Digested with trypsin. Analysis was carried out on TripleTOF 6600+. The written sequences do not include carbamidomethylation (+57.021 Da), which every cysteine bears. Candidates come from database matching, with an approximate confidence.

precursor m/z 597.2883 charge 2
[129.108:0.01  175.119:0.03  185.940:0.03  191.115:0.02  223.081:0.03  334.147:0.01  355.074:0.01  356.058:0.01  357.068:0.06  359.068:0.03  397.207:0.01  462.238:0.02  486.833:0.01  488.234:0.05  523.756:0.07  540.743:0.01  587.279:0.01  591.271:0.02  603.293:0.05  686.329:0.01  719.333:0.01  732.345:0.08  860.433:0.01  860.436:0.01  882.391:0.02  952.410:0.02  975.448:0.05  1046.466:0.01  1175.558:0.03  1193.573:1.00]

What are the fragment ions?
y1 = 175.119; y4 = 603.293; y5 = 732.345; y6 = 860.436; y7 = 975.448; y7++ = 488.234; y8++ = 523.756; b4 = 462.238; b5 = 591.271; b6 = 719.333; b7 = 882.391; a2 = 191.115; precursor = 1193.573

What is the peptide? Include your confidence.
FADKEQYHR (99%)

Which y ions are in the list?
y1, y4, y5, y6, y7 and y8.

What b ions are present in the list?
b4, b5, b6 and b7.

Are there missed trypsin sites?
The number of missed sites is 1: after K4.